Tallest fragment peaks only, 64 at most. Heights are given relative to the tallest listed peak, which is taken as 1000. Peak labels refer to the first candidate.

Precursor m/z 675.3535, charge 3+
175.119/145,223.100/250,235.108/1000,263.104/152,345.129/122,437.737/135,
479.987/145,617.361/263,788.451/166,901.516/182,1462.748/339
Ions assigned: [(175.119, "y1"), (617.361, "y5"), (901.516, "y8"), (1462.748, "y13"), (263.104, "b2"), (235.108, "a2")]
Proposed peptides:
1. DFSVLGFNDKNGISEILR: 0.90
Modifications: none
Chemical formula: C90H142N24O29
Precursor mass error: +0.6 ppm
Matched intensity: 72%
Bond coverage: 5 of 17
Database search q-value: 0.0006
Protein: Putative superfamily I DNA and RNA helicase (NVIE_009130, A0A060HHV4)
Residues: 597-614
Organism: Nitrososphaera viennensis
Observed mass: 2023.039 Da
Residues whose order the peaks leave open: D1-F2, S3-L5, G6-K10, N11-I13, S14-L17

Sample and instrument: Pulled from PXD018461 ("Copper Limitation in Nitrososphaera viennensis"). The biological source of the sample is Nitrososphaera viennensis EN76. The sample: strain: EN76; material: cells; treatment: copper limitation (TETA chelator); time: 13 days; extract: TRIzol protein extract. Protease: trypsin. MS used: Q Exactive Plus. Fragment m/z values are singly charged equivalents where a charge could be assigned, and as recorded otherwise.